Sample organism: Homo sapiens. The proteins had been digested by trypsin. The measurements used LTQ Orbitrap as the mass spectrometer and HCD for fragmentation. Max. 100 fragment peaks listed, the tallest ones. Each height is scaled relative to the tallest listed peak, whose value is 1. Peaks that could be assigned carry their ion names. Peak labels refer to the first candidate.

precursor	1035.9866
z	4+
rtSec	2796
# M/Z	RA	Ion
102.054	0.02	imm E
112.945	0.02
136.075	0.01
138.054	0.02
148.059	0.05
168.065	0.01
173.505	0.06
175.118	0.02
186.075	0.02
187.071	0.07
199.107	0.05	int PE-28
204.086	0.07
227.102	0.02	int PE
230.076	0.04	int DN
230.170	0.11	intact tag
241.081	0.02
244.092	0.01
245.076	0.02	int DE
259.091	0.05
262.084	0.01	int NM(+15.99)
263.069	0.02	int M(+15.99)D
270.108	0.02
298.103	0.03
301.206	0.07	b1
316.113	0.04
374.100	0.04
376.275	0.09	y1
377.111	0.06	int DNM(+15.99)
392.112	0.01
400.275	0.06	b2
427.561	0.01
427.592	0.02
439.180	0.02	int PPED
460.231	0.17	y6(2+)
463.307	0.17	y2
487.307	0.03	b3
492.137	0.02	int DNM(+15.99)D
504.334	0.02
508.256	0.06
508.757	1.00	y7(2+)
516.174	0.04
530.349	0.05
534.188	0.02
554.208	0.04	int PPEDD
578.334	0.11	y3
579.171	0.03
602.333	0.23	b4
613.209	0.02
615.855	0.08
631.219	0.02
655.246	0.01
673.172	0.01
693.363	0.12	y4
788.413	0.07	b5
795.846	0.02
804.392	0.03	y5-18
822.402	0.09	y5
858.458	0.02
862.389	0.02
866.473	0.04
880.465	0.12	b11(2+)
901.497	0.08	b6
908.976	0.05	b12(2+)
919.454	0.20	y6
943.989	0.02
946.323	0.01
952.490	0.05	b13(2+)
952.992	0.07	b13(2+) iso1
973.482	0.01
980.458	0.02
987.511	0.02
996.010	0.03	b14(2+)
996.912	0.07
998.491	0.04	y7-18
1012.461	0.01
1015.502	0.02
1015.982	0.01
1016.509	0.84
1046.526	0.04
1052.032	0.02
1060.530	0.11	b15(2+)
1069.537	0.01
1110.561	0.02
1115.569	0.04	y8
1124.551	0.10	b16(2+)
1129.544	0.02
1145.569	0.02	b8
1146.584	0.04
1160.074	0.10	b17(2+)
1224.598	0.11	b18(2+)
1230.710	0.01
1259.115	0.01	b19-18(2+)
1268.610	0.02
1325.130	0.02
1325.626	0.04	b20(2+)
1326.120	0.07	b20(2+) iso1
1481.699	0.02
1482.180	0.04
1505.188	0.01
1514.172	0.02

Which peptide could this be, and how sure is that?
(+229.16)-AVSDWIDEQEK(+229.16)GSSEQAESDNM(+15.99)DVPPEDDSK(+229.16) (confidence 99%)